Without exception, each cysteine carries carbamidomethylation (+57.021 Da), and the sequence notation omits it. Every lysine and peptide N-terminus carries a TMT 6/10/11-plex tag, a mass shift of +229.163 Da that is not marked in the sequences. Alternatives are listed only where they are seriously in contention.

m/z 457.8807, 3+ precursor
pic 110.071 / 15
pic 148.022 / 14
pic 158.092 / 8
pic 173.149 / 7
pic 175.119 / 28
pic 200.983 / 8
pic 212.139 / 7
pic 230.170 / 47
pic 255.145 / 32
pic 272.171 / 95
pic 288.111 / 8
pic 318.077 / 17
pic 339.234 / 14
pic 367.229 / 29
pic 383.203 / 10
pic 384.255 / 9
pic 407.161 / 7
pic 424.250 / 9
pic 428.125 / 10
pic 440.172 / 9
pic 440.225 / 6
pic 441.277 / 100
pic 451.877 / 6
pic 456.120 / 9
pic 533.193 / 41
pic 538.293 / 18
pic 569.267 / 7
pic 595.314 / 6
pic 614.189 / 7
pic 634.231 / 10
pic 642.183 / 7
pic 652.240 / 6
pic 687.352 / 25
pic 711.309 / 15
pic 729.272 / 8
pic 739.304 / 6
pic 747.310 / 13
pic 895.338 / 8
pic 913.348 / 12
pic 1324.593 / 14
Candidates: {"HGNSHQGEPR plus an aluminium ion in place of three protons (+23.958 Da), site not determined": "90%"}
From protein: Keratin, type I cytoskeletal 10 (KRT10, P13645) | Residues: 185-194
Peak labels:
pic 110.071 / 15 "H immonium"
pic 148.022 / 14 "?"
pic 158.092 / 8 "y1-17"
pic 173.149 / 7 "?"
pic 175.119 / 28 "y1"
pic 200.983 / 8 "?"
pic 212.139 / 7 "?"
pic 230.170 / 47 "whole tag"
pic 255.145 / 32 "y2-17"
pic 272.171 / 95 "y2"
pic 288.111 / 8 "?"
pic 318.077 / 17 "?"
pic 339.234 / 14 "a1"
pic 367.229 / 29 "b1"
pic 383.203 / 10 "?"
pic 384.255 / 9 "?"
pic 407.161 / 7 "y3-18"
pic 424.250 / 9 "b2"
pic 428.125 / 10 "?"
pic 440.172 / 9 "?"
pic 440.225 / 6 "?"
pic 441.277 / 100 "?"
pic 451.877 / 6 "parent-18^3"
pic 456.120 / 9 "?"
pic 533.193 / 41 "?"
pic 538.293 / 18 "b3"
pic 569.267 / 7 "?"
pic 595.314 / 6 "?"
pic 614.189 / 7 "?"
pic 634.231 / 10 "?"
pic 642.183 / 7 "?"
pic 652.240 / 6 "?"
pic 687.352 / 25 "?"
pic 711.309 / 15 "?"
pic 729.272 / 8 "?"
pic 739.304 / 6 "?"
pic 747.310 / 13 "y6"
pic 895.338 / 8 "?"
pic 913.348 / 12 "?"
pic 1324.593 / 14 "?"

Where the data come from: Sample organism: Mus musculus. Recorded for this sample: strain: C57BL/6J; genotype: wild type. Protein cleavage by trypsin. For these measurements the instrument was Orbitrap Fusion Lumos.